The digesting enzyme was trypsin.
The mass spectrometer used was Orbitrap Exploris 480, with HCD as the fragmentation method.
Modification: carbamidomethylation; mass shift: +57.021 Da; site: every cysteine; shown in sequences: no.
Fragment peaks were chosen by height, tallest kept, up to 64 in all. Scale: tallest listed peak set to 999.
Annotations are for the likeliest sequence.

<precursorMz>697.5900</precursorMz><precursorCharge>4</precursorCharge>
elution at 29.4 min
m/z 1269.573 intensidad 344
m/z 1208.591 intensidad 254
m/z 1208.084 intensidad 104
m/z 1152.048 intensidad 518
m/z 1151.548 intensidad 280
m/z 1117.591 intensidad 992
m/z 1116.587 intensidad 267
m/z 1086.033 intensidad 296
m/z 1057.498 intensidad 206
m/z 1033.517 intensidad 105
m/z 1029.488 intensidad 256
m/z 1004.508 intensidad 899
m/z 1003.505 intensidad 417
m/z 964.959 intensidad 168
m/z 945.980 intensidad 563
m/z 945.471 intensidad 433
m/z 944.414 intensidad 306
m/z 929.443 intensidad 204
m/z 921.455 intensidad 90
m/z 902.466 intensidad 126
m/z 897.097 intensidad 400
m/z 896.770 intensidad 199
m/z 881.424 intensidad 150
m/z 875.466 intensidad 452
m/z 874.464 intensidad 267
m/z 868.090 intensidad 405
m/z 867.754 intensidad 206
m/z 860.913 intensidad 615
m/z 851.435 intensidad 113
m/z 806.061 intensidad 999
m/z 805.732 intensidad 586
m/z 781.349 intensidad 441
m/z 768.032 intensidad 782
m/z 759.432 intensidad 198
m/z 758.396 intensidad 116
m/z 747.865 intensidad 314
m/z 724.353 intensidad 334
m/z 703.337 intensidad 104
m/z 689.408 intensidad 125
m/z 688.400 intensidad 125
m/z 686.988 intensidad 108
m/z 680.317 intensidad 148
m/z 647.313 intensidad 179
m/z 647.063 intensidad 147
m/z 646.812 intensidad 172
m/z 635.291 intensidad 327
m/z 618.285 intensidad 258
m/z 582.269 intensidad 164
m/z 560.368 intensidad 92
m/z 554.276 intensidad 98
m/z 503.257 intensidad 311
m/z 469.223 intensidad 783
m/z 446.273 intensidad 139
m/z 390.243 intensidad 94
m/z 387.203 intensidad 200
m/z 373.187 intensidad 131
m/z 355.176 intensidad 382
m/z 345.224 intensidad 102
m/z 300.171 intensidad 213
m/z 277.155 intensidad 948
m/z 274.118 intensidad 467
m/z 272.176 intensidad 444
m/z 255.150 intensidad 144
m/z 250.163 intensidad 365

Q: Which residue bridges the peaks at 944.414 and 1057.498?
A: Spacing 113.084 -> leucine or isoleucine (L/I), residue mass 113.084.

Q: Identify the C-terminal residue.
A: R = arginine.

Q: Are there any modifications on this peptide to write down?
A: None to report.

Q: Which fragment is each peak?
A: b3-18 at 355.176; b3 at 373.187; int SWL at 387.203; y4 at 503.257; y5 at 618.285; y10^2 at 635.291; b11^2 at 647.313; y18^3 at 724.353; y12^2 at 747.865; y19^3 at 768.032; y6 at 781.349; y20^3 at 805.732; y20^3 iso1 at 806.061; y14^2 at 860.913; y21^3 at 867.754; y21^3 iso1 at 868.090; y22^3 at 896.770; y22^3 iso1 at 897.097; y15^2 at 929.443; y7 at 944.414; y16^2 at 964.959; y17^2 at 1029.488; y8 at 1057.498; y18^2 at 1086.033; y19^2 at 1151.548; y19^2 iso1 at 1152.048; y20^2 at 1208.084; y20^2 iso1 at 1208.591; y10 at 1269.573

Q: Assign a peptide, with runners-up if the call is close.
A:
- VSWLMLEAHPEPKPDLYYDAQER: 0.99
Likely interfering peptide: YLIEDAELTIGR, 2+, precursor 696.88. Ions: b2 at 277.155; y3 at 345.224; b3 at 390.243; y4 at 446.273; y6 at 688.400; y7 at 759.432; y8 at 874.464; y9 at 1003.505; y10 at 1116.587